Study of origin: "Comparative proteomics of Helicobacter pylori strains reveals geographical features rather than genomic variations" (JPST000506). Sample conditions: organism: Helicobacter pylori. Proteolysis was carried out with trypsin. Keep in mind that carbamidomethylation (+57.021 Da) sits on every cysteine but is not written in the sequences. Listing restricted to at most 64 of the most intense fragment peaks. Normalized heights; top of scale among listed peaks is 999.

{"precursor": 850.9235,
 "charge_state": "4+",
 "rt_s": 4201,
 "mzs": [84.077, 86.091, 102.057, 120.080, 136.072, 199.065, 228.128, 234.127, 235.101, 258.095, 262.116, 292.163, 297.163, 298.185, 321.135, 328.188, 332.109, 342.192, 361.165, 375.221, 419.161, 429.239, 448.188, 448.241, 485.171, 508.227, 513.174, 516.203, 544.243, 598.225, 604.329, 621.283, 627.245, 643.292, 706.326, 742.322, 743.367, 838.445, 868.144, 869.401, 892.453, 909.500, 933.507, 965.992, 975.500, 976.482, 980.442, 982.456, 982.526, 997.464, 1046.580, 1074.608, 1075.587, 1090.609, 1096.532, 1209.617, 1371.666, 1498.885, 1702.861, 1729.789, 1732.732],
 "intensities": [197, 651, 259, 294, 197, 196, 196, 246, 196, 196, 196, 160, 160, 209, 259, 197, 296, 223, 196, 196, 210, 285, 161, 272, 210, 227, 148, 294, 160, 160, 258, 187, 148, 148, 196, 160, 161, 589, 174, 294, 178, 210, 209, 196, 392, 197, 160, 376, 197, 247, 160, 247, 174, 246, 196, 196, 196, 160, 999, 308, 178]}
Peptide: VIDM(+15.99)SSGYLNLNFVEPSSEDIVHSFGVDVSK
Confidence: 90%
Lower-ranked matches: none
Chemical formula: C150H230N36O52S; Calculated monoisotopic mass: 3399.6181 Da; Error: +13.8 ppm; Protein match: Neuraminyllactose-binding hemagglutinin (F7218_05985, A0A7K1P149); Protein positions: 145-175
Fragment assignments: 102.057 -> imm E, 120.080 -> imm F, 328.188 -> b3, 448.241 -> y4, 516.203 -> internal-PSSED, 544.243 -> b5-H2O, 604.329 -> y6, 706.326 -> b7, 838.445 -> y8, 869.401 -> b8, 965.992 -> y18 2+, 975.500 -> y9, 982.456 -> b9, 1074.608 -> y10, 1096.532 -> b10, 1209.617 -> b11, 1702.861 -> y16